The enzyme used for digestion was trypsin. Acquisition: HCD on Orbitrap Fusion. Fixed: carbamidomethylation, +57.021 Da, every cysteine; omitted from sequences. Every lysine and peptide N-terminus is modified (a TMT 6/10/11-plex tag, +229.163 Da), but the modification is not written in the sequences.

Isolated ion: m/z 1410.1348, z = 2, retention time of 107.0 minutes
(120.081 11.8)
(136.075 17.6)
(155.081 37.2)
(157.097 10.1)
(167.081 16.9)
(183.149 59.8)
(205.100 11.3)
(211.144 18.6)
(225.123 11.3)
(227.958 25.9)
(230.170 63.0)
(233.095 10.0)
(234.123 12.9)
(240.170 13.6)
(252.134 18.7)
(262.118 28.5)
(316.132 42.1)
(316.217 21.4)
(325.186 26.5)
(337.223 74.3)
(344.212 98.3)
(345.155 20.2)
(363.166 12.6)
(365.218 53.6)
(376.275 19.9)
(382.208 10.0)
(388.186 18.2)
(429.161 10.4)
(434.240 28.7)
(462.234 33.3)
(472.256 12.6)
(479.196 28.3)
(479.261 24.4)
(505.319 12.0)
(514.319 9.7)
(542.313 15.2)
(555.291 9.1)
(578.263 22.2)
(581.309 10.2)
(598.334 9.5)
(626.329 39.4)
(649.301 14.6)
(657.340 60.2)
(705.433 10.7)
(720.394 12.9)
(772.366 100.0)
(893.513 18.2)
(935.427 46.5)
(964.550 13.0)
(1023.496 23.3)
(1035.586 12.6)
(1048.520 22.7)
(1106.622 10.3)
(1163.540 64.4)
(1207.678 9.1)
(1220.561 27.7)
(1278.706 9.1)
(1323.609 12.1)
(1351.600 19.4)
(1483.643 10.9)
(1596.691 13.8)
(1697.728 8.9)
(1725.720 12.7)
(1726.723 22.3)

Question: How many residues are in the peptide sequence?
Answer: 23 residues.

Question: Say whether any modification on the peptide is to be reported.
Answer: Nope.

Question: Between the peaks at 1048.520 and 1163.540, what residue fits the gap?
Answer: The spacing comes out at 115.020. That corresponds to aspartate (D), residue mass 115.027.

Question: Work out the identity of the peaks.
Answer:
1023.496 → y9
344.212 → b1 +N
542.313 → b3 +PT
657.340 → b4 +D
772.366 → b5 +D
935.427 → b6 +Y
1048.520 → b7 +L
1163.540 → b8 +D
1220.561 → b9 +G
1351.600 → b10 +M
1596.691 → b12 +MN
1725.720 → b13 +E
316.217 → a1
514.319 → a3
1323.609 → a10
1697.728 → a13
252.134 → internal PGP
325.186 → internal PIN
345.155 → internal NFT-H2O
363.166 → internal NFT
365.218 → internal PGPI
382.208 → internal GPIN
429.161 → internal PTDD
472.256 → internal PINF
479.261 → internal PGPIN
626.329 → internal PGPINF
120.081 → Imm-F
136.075 → Imm-Y
230.170 → whole tag
1726.723 → b13 13C

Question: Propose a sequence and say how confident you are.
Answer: NPTDDYLDGMMNEAPGPINFTMF
ID confidence: 0.98

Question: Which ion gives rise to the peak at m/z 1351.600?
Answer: m/z 1351.600, ion b10, the first 10 residues (NPTDDYLDGM), charge 1+.

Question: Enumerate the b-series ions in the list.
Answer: b1, b3, b4, b5, b6, b7, b8, b9, b10, b12 and b13.